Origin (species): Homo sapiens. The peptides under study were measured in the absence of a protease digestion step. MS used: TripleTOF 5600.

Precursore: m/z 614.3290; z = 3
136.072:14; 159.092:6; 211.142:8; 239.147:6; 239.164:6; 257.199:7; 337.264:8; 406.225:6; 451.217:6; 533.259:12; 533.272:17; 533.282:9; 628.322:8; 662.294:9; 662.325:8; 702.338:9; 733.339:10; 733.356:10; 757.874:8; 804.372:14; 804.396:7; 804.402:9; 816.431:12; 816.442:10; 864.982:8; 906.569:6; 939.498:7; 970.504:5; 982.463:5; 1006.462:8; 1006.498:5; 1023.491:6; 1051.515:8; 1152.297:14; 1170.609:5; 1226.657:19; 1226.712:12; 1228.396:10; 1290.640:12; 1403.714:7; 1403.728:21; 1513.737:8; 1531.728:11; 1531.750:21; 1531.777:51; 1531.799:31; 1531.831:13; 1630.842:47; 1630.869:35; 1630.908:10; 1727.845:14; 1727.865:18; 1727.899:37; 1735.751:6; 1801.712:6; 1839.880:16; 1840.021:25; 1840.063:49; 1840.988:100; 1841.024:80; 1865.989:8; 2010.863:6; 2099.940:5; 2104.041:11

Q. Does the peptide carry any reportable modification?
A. Negative.

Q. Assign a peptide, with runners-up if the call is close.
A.
* LPVQLQRAMAAEAEASR - 99%

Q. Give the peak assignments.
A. b2+ at 211.142 | y5+ at 533.272 | y6+ at 662.325 | y7+ at 733.356 | y14-NH3++ at 757.874 | y8+ at 804.396 | b8+ at 906.569 | y10+ at 1006.462 | y12+ at 1290.640 | y13+ at 1403.714 | y14-H2O+ at 1513.737 | y14+ at 1531.777 | y15+ at 1630.842 | y16+ at 1727.899 | precursor+ at 1840.988